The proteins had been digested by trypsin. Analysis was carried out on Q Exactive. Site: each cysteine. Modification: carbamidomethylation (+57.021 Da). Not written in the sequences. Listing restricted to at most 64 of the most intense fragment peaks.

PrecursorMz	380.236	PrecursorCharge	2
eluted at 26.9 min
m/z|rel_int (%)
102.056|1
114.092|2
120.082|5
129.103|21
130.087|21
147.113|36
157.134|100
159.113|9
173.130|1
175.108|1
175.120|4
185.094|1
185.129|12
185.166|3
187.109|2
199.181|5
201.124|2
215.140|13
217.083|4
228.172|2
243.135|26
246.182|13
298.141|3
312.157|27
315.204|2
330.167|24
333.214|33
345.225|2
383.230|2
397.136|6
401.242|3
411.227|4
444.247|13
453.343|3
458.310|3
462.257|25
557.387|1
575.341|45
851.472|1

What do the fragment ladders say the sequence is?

Charge 2+ and m/z 380.236 put the neutral mass of the precursor at 758.457 Da.

We read the y series from the C-terminus, starting from water plus a proton (19.018):
y1 147.113: +128.095 = K
y2 246.182: +99.069 = V
y3 333.214: +87.032 = S
y4 462.257: +129.043 = E
y5 575.341: +113.084 = L/I
Last y ion to whole peptide (MH+): 184.12 = a gap that may be A + L/I (this step gives no order)

The steps fix {184.12}LESVK, where a mass stands for residues that they leave open. Leu and Ile weigh the same, so both are written L.

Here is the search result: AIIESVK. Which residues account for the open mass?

AI accounts for the 184.12 gap (calc. 184.121).
The whole peptide comes to 758.454 Da, against 758.457 measured.

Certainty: almost certain
Peak labels:
- 102.056: immonium E
- 129.103: y1-H2O+
- 130.087: y1-NH3+
- 147.113: y1+
- 157.134: a2+
- 159.113: SV-CO internal
- 185.129: b2+
- 187.109: SV internal
- 215.140: IE-CO internal
- 217.083: ES internal
- 228.172: y2-H2O+
- 243.135: IE internal
- 246.182: y2+
- 312.157: IES-H2O internal
- 315.204: y3-H2O+
- 330.167: IES internal
- 333.214: y3+
- 444.247: y4-H2O+
- 462.257: y4+
- 575.341: y5+